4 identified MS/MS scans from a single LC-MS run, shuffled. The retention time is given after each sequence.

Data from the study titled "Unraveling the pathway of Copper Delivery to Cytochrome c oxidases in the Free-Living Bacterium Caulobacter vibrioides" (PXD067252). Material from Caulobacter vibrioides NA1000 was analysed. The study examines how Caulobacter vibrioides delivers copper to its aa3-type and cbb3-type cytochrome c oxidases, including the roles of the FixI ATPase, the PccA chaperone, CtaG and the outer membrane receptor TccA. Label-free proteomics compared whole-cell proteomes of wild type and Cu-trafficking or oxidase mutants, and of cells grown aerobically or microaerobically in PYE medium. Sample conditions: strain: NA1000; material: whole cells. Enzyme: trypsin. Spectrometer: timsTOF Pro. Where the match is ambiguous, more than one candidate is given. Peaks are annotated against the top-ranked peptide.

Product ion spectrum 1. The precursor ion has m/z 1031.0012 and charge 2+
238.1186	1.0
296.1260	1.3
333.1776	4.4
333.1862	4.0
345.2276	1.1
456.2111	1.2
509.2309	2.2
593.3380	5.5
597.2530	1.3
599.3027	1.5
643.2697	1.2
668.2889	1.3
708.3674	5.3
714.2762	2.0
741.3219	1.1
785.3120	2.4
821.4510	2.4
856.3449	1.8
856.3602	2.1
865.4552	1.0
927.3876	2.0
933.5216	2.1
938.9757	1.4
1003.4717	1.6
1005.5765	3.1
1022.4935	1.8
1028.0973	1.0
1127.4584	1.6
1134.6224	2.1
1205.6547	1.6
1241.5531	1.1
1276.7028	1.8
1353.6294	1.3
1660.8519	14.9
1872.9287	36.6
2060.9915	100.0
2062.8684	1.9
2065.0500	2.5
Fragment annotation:
333.19	y3
456.21	int(PSEAA)
593.34	y5
597.25	int(PDPSEA)
708.37	y6
714.28	b7
785.31	b8
821.45	y7
856.34	b9
927.39	b10
1005.58	y9
1022.49	precursor-17^2
1127.46	b12
1134.62	y10
1205.65	y11
1276.70	y12
1353.63	b14
1660.85	y16
1872.93	y18
2060.99	precursor
Candidate: GMPDPSEAAAEALLDFLSAR
Match probability: 0.99
Elution time: 45.9 minutes

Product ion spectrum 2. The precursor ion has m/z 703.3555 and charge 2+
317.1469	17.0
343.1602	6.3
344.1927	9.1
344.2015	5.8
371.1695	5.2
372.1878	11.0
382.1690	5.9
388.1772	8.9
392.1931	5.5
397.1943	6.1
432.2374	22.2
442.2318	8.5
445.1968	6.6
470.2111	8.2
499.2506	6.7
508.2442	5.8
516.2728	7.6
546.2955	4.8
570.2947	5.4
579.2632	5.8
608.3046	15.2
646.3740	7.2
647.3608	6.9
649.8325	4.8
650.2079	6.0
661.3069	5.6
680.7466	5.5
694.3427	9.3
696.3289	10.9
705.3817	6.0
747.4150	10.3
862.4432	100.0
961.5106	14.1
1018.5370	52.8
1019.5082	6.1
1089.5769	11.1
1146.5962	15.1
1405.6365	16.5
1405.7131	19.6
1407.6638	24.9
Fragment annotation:
317.15	b4
343.16	int(AGVD)
388.18	b5
432.24	y3
445.20	b6
608.30	y12-18^2
646.37	y5
694.34	precursor-18^2
747.42	y6
862.44	y7
961.51	y8
1018.54	y9
1089.58	y10
1146.60	y11
1405.71	precursor
Candidate: ATSGAGVDTTIWAR
Match probability: 0.99
Elution time: 32.6 minutes

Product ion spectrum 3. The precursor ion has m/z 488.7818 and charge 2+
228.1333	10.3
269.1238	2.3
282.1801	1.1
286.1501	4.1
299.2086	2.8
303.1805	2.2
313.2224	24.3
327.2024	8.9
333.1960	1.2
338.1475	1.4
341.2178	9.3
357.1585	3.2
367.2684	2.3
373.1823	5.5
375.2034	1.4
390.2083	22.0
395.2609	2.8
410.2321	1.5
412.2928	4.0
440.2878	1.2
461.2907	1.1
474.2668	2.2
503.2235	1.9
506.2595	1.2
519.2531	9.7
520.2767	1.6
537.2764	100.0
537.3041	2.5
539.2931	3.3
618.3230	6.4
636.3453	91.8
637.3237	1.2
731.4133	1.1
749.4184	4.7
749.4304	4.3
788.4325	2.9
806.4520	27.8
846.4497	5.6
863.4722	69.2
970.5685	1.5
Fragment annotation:
228.13	b3
286.15	y2-17
303.18	y2
313.22	a4
327.20	int(GGLV)
341.22	b4
373.18	y3-17
390.21	y3
412.29	a5
440.29	b5
537.28	y4
636.35	y5
731.41	y6-18
749.43	y6
788.43	y7-18
806.45	y7
846.45	y8-17
863.47	y8
Candidate: LGGLVFSQR
Match probability: 0.99
Elution time: 33.5 minutes

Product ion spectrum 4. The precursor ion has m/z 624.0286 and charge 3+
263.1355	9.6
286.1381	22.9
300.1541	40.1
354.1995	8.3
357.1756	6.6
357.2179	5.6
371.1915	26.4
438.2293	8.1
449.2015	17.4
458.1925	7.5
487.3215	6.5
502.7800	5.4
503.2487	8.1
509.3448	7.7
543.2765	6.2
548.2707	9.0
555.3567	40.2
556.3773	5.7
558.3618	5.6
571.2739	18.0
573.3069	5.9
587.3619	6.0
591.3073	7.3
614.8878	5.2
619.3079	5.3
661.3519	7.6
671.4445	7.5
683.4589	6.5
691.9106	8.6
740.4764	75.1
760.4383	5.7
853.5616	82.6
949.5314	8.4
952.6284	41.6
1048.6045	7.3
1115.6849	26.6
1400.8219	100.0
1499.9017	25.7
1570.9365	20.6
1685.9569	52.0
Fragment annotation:
286.14	int(DAV)
300.15	b3
371.19	b4
449.20	int(GDLY)
555.36	y5
614.89	y11^2
683.46	y6
691.91	y13-18^2
740.48	y7
853.56	y8
952.63	y9
1115.68	y10
1400.82	y13
1499.90	y14
1570.94	y15
1685.96	y16
Candidate: ALDAVGDLYVLGKPIIGR
Match probability: 0.99
Elution time: 43.6 minutes